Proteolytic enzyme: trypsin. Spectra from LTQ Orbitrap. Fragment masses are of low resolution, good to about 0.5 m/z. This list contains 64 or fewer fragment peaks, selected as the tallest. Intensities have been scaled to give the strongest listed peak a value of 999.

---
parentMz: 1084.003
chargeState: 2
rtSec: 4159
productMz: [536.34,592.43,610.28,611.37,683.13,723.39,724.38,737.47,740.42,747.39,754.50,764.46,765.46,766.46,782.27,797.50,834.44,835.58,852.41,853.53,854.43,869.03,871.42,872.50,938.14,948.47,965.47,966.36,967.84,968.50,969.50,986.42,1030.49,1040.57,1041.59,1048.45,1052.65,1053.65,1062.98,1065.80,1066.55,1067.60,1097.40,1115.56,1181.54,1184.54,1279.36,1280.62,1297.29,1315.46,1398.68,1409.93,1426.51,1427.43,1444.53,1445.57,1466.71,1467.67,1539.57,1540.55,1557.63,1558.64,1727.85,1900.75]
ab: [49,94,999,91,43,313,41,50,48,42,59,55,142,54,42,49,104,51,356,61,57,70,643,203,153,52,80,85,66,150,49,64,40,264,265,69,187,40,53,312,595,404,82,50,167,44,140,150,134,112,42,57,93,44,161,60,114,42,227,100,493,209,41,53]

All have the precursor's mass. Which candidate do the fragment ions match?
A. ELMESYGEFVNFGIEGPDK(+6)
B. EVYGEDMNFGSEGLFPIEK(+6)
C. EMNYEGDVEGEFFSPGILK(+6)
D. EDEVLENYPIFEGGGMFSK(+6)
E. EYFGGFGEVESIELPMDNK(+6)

E
The counts of b and y ions that match are 0 for A, 3 for B, 3 for C, 1 for D and 18 for E.

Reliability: confident
Peak labels: 536.34 = b5-H2O, 610.28 = y5, 611.37 = y5 13C, 683.13 = b6-H2O, 723.39 = y6, 724.38 = y6 13C, 740.42 = b7-H2O, 834.44 = y7-H2O, 835.58 = y7-H2O 13C, 852.41 = y7, 853.53 = y7 13C, 938.14 = y17++, 948.47 = y8-NH3, 965.47 = y8, 968.50 = b9-H2O, 969.50 = b9-H2O 13C, 986.42 = b9, 1052.65 = y9, 1053.65 = y9 13C, 1097.40 = b10-H2O, 1115.56 = b10, 1181.54 = y10, 1184.54 = b11-H2O, 1280.62 = y11, 1315.46 = b12, 1426.51 = b13-H2O, 1427.43 = b13-H2O 13C, 1444.53 = b13, 1445.57 = b13 13C, 1466.71 = y13, 1467.67 = y13 13C, 1539.57 = b14-H2O, 1540.55 = b14-H2O 13C, 1557.63 = b14, 1558.64 = b14 13C, 1727.85 = y16, 1900.75 = b17